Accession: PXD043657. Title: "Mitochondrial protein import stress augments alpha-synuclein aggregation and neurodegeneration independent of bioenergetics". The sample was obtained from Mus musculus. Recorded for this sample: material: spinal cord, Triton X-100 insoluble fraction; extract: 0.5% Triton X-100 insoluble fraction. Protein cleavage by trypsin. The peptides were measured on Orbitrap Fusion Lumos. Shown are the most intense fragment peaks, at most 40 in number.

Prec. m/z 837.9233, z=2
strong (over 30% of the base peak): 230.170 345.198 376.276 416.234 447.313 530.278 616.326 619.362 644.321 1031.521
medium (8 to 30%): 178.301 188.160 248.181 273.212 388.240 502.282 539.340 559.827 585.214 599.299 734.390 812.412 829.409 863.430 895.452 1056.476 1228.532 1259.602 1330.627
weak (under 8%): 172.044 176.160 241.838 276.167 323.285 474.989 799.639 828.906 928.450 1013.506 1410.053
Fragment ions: 376.276 -> y1 +K(+229.16), 447.313 -> y2 +A, 619.362 -> y4 +GD, 734.390 -> y5 +N(+0.98), 863.430 -> y6 +E, 1031.521 -> y8 +PA, 1259.602 -> y10 +NN, 345.198 -> b1 +(+229.16)-D, 416.234 -> b2 +A, 530.278 -> b3 +N, 644.321 -> b4 +N, 812.412 -> b6 +PA, 1056.476 -> b8 +EN(+0.98), 1228.532 -> b10 +GD, 1013.506 -> y8-H2O, 388.240 -> a2, 502.282 -> a3, 616.326 -> a4, 829.409 -> p-NH3(2+), 585.214 -> int. PAEN(+0.98)GD, 230.170 -> whole tag
Interpretation: (+229.16)-DANNPAEN(+0.98)GDAK(+229.16) (0.99)
Formula: C63[13C]8H113N17[15N]2O27
Theoretical neutral mass: 1673.8262 Da
Mass error: +3.5 ppm
Explained intensity: 81%
Cleavages seen: 9 of 11
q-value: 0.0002
Residues whose order the peaks leave open: P5-A6, G9-D10